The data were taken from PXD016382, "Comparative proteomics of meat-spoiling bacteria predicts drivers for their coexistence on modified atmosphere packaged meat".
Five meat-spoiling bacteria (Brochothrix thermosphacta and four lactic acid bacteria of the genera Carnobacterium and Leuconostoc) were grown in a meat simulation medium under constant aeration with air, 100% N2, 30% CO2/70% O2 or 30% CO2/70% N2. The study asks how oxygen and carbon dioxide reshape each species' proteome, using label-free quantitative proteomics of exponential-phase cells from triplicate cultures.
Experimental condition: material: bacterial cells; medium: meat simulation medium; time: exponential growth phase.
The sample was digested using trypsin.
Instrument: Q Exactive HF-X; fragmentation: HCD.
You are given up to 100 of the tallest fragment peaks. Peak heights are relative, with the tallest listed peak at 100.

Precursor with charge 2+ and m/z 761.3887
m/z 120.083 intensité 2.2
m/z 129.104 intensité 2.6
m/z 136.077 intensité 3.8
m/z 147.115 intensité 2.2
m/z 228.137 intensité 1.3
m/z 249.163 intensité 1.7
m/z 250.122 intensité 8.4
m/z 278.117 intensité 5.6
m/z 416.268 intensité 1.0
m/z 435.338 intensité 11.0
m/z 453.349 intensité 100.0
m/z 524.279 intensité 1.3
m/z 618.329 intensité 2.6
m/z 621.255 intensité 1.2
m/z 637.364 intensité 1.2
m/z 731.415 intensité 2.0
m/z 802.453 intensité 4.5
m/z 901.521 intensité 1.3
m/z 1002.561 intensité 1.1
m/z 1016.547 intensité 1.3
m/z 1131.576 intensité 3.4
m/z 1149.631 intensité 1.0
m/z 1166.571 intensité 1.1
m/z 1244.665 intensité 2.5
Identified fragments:
ion	m/z
y1	147.115
y4	524.279
y5	637.364
y10	1166.571
b2	228.137
y1-18	129.104
immonium F	120.083
Plausible peptides:
* LNQDEDGILTFEK: very likely, 90%
Molecular formula: C66H104N16O25
Precursor error: +17.7 ppm
Explained intensity: 7%
Bond coverage: 5 of 12
Protein match: Replication-associated protein (C122C_0155, A0ABM9V4Y4)
Residues: 62-74
Order not shown by the fragments: L1-N2, D4-I8, T10-E12